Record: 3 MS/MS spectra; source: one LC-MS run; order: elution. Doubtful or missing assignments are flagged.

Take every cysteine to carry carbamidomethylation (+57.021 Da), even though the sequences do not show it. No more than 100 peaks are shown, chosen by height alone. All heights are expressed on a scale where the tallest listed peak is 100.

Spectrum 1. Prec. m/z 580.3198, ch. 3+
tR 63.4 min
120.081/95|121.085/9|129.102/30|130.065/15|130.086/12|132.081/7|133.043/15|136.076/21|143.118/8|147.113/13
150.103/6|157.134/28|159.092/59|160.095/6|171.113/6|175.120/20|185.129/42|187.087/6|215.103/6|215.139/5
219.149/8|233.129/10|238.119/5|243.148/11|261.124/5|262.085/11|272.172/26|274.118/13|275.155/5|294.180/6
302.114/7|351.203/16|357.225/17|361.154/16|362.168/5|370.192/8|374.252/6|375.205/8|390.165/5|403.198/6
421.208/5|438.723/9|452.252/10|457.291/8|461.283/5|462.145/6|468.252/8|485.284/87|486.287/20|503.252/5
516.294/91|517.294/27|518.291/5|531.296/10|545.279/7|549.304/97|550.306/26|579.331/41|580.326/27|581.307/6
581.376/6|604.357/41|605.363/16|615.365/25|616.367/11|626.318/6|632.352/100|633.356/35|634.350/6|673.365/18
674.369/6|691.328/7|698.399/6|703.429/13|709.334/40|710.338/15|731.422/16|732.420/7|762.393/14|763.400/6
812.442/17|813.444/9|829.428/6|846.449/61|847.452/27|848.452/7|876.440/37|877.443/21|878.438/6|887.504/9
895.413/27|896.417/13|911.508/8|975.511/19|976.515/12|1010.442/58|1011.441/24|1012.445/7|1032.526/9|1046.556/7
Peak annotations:
* 175.120 = y1
* 461.283 = y4
* 673.365 = y6
* 887.504 = y8
* 517.294 = y14^3
* 261.124 = b2
* 390.165 = b3
* 503.252 = b4
* 370.192 = b6^2
* 468.252 = b8-H2O^2
* 233.129 = a2
* 362.168 = a3
* 580.326 = prec^3
* 136.076 = Y immonium
* 674.369 = y6 13C
First choice: [+26.0157]-YAEIVHLTLPDGTKR
Certainty: low
Measured neutral mass: 1737.938 Da

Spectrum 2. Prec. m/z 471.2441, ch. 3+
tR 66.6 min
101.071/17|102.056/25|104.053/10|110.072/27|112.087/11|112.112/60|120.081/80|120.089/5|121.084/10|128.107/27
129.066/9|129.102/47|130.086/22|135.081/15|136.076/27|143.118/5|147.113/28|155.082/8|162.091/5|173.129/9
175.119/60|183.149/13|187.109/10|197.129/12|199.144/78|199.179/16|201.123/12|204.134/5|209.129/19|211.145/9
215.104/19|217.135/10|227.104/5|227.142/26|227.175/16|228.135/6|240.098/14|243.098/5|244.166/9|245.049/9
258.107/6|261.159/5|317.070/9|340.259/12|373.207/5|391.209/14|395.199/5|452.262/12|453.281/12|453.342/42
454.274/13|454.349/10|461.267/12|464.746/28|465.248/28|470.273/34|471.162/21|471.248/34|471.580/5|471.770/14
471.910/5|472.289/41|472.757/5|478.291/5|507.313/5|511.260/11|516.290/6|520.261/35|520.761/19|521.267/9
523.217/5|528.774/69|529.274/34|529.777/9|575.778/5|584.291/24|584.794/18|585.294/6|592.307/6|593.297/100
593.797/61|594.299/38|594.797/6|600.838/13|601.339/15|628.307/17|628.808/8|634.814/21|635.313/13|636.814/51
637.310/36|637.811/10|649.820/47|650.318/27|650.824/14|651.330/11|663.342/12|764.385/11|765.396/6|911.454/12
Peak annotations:
* 175.119 = y1
* 478.291 = y3
* 391.209 = y6^2
* 464.746 = y7^2
* 528.774 = y8^2
* 593.297 = y9^2
* 636.814 = y10^2
* 227.142 = b2
* 461.267 = y3-NH3
* 592.307 = y4-NH3
* 663.342 = y5-NH3
* 764.385 = y6-NH3
* 911.454 = y7-NH3
* 520.261 = y8-NH3^2
* 584.291 = y9-H2O^2
* 628.307 = y10-NH3^2
* 209.129 = b2-H2O
* 112.112 = a1
* 199.144 = a2
* 471.248 = prec^3
* 240.098 = int EQ-H2O
* 258.107 = int EQ
* 101.071 = Q immonium
* 102.056 = E immonium
* 104.053 = M immonium
* 112.087 = R-NH3 immonium
* 120.081 = F immonium
* 121.084 = F immonium 13C
* 465.248 = y7^2 13C
* 471.580 = prec^3 13C
* 471.910 = prec^3 13C2
* 520.761 = y8-NH3^2 13C
* 521.267 = y8-NH3^2 13C2
* 529.274 = y8^2 13C
* 529.777 = y8^2 13C2
* 584.794 = y9-H2O^2 13C
* 585.294 = y9-H2O^2 13C2
* 593.797 = y9^2 13C
* 594.299 = y9^2 13C2
* 594.797 = y9^2 13C3
* 628.808 = y10-NH3^2 13C
* 637.310 = y10^2 13C
* 637.811 = y10^2 13C2
First choice: [+26.0157]-ISEQFTAMFRR
Certainty: fairly high
Mods: an acetaldehyde adduct on the N-terminus | Error: +1.9 ppm | Measured neutral mass: 1410.710 Da | Residues whose order the peaks leave open: T6-M8, F9-R10

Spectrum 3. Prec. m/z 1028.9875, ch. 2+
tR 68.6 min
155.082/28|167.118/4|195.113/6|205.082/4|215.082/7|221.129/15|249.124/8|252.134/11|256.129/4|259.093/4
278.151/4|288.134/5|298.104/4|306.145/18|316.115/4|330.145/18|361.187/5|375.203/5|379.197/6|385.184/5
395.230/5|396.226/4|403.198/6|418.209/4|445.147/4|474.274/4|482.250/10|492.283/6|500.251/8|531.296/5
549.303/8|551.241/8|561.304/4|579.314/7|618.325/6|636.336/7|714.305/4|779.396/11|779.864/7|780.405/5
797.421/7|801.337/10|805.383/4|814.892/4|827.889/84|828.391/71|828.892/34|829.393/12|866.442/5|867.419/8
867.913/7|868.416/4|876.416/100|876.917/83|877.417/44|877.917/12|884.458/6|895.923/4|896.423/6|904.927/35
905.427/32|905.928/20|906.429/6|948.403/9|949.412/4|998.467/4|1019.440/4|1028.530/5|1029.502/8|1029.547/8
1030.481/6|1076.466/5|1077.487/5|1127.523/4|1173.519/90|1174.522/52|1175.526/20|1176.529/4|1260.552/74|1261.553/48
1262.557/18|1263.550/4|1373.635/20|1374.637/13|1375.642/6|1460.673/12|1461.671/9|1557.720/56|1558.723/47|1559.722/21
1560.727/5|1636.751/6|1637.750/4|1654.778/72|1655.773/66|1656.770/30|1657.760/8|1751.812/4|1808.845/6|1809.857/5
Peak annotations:
* 551.241 = y5
* 714.305 = y6
* 801.337 = y7
* 948.403 = y8
* 1019.440 = y9
* 1076.466 = y10
* 1173.519 = y11
* 1260.552 = y12
* 1373.635 = y13
* 1460.673 = y14
* 1557.720 = y15
* 1654.778 = y16
* 827.889 = y16^2
* 1751.812 = y17
* 876.416 = y17^2
* 1808.845 = y18
* 904.927 = y18^2
* 249.124 = b2
* 306.145 = b3
* 403.198 = b4
* 500.251 = b5
* 797.421 = b8
* 884.458 = b9
* 418.209 = y4-H2O
* 1636.751 = y16-H2O
* 867.419 = y17-H2O^2
* 895.923 = y18-H2O^2
* 288.134 = b3-H2O
* 385.184 = b4-H2O
* 866.442 = b9-H2O
* 221.129 = a2
* 278.151 = a3
* 375.203 = a4
* 155.082 = int GP
* 167.118 = int PP-CO
* 195.113 = int PP
* 252.134 = int GPP
* 379.197 = int PPPS
* 395.230 = int PPSL
* 492.283 = int PPPSL
* 579.314 = int PPPSLS
* 828.391 = y16^2 13C
* 828.892 = y16^2 13C2
* 829.393 = y16^2 13C3
* 867.913 = y17-H2O^2 13C
* 868.416 = y17-H2O^2 13C2
* 876.917 = y17^2 13C
* 877.417 = y17^2 13C2
* 877.917 = y17^2 13C3
* 896.423 = y18-H2O^2 13C
* 905.427 = y18^2 13C
* 905.928 = y18^2 13C2
* 906.429 = y18^2 13C3
* 949.412 = y8 13C
* 1174.522 = y11 13C
* 1175.526 = y11 13C2
* 1176.529 = y11 13C3
* 1261.553 = y12 13C
* 1262.557 = y12 13C2
* 1263.550 = y12 13C3
* 1374.637 = y13 13C
* 1375.642 = y13 13C2
* 1461.671 = y14 13C
* 1558.723 = y15 13C
* 1559.722 = y15 13C2
* 1560.727 = y15 13C3
* 1637.750 = y16-H2O 13C
* 1655.773 = y16 13C
* 1656.770 = y16 13C2
* 1657.760 = y16 13C3
* 1809.857 = y18 13C
First choice: TFGPPPSLSPGAFSYS[+27.9949]SSSR
Certainty: low
Other possibilities: TFGPPPSLSPGAFSYSS[+27.9949]SSR (very low); TFGPPPSLSPGAFSYSSS[+27.9949]SR (very low); TFGPPPSLSPGAFSYSSSS[+27.9949]R (very low)
Measured neutral mass: 2055.960 Da

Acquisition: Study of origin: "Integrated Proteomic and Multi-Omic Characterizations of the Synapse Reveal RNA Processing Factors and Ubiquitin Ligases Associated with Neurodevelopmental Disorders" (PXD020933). Species listed for the study: Homo sapiens and Mus musculus. The study maps the composition of the excitatory synapse by proteomics of postsynaptic density (PSD) preparations from human iPSC-derived induced neurons and third-trimester fetal human cortex. It also maps the interactors of the neurodevelopmental disorder proteins CUL3 and DDX3X by immunoprecipitation from adult mouse cortex, with IgG as control. PSD fractionation (sucrose/Triton/deoxycholate) or antibody immunoprecipitation from cortex lysate; SDS-PAGE, gel slices trypsin-digested, peptides extracted, stage-tip desalting; nanoLC (EASY-nLC1200) on Q Exactive Plus Orbitrap. Conditions of this sample: strain: hiPSC-derived induced neurons; material: induced neurons; time: 3 weeks; extract: postsynaptic density fraction. Peptides were produced with trypsin as the protease. Fragment ions were generated by HCD.